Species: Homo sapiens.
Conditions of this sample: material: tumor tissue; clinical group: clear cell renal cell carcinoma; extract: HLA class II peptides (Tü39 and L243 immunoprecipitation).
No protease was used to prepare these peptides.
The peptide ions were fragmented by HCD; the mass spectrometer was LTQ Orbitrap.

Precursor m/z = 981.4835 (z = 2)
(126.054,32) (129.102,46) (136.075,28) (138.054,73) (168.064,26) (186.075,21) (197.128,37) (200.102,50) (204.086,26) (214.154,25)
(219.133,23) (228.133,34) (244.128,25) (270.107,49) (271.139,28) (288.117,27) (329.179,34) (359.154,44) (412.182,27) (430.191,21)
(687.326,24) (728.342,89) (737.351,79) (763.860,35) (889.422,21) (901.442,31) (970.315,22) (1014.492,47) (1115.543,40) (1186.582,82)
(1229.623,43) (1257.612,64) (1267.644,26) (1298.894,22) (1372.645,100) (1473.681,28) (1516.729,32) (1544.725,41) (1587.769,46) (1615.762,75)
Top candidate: LNEDLRSWTAADTAAQIS (high)
Modified residues: none
Molecular formula: C83H132N24O31
Calculated monoisotopic mass: 1960.9490 Da
Bond coverage: 10 of 17
From protein: HLA class I histocompatibility antigen, alpha chain G (HLA-G, P17693)
Residues: 150-167
Species: Homo sapiens
Peak annotations:
ion	m/z
b12	1372.645
b13-18^2	728.342
b10	1186.582
b13^2	737.351
b15	1615.762
b11	1257.612
internal-AQ	200.102
internal-ADT-18	270.107
b8	1014.492
y15-18	1587.769
internal-TAAD	359.154
a11	1229.623
b14	1544.725
b9	1115.543
b14-18^2	763.860
a3	329.179
b2	228.133
a14	1516.729
b13	1473.681
internal-AAQ	271.139
internal-ADT	288.117
internal-TAA	244.128
y7-18	687.326
y2	219.133